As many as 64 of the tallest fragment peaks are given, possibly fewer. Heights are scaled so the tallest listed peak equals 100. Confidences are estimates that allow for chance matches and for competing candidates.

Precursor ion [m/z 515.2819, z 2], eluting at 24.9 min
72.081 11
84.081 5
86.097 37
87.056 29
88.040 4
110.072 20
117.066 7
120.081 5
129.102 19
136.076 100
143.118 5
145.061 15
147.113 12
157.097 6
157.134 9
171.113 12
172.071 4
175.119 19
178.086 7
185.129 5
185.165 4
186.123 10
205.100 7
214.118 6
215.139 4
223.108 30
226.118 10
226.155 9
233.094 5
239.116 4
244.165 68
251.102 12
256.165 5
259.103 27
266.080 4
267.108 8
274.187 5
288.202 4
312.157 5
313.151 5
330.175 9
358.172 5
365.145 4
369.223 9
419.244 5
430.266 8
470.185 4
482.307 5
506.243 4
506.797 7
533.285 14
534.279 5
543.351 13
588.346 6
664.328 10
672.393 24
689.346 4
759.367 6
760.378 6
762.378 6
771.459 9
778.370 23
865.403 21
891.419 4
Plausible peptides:
1) SGNVEISVPK 99%
PTMs: none
Chemical formula: C44H76N12O16
Calculated mass: 1028.5502 Da
Bonds covered: 7 of 9
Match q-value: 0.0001
Protein's organism: Psylliodes chrysocephalus
Neutral mass: 1028.549 Da
Order taken from the database: S1-G2, S7-V8
Identified fragments:
- Imm-V, 72.08
- Imm-K-NH3, 84.08
- Imm-L/I, 86.10
- Imm-N, 87.06
- a2+, 117.07
- y1-H2O+, 129.10
- b2+, 145.06
- y1+, 147.11
- y2-H2O+, 226.16
- y2+, 244.17
- b3+, 259.10
- a4+, 330.18
- b4+, 358.17
- y4+, 430.27
- b5-NH3+, 470.19
- y5+, 543.35
- y6+, 672.39
- y7+, 771.46

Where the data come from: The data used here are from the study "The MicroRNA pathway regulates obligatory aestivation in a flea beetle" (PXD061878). The analysed material came from Psylliodes chrysocephalus. Conditions of this sample: material: whole body, adult females (pool of 4). The protease used was trypsin. The instrument was Q Exactive, and the fragmentation method was HCD.